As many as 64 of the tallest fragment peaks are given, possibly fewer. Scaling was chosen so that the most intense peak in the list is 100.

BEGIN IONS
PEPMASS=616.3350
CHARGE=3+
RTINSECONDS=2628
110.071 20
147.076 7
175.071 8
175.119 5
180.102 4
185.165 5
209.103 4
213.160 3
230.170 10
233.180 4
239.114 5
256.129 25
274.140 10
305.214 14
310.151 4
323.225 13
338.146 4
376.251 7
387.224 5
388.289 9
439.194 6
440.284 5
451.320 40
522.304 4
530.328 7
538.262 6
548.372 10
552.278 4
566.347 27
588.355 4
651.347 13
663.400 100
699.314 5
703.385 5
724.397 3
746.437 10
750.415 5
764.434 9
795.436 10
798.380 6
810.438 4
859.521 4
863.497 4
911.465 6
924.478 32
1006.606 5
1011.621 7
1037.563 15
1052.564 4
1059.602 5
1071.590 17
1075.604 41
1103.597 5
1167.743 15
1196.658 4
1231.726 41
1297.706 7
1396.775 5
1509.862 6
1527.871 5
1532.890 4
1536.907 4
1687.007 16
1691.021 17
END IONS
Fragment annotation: 451.320 y1; 566.347 y2; 663.400 y3; 810.438 y4; 1052.564 y6; 175.071 b2; 274.140 b3; 387.224 b4; 724.397 b7; 795.436 b8; 924.478 b9; 1037.563 b10; 746.437 y4-CH4SO; 859.521 y5-CH4SO; 1059.602 y7-CH4SO; 1196.658 y8-CH4SO; 1297.706 y9-CH4SO; 1396.775 y10-CH4SO; 1509.862 y11-CH4SO; 256.129 b3-H2O; 147.076 a2; 185.165 int VL-CO; 209.103 int HA; 213.160 int VL; 239.114 int TH; 310.151 int THA; 338.146 int HAE; 439.194 int THAE; 110.071 imm(H); 305.214 cleaved tag
Suggested sequence: SSVLVTHAELM[Oxidation]PDK[TMTpro]
Confidence in the match: near certain
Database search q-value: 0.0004
Residues whose order the peaks leave open: V5-H7

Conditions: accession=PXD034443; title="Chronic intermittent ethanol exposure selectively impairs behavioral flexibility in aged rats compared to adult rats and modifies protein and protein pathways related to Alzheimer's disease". Source organism: Rattus norvegicus. Conditions of this sample: material: hippocampus; time: young adult (8 weeks old at start); tmt mix: ethanol gavage and water gavage rats; fraction: 15. The enzyme used for digestion was trypsin. Tandem mass spectra were obtained on Q Exactive HF.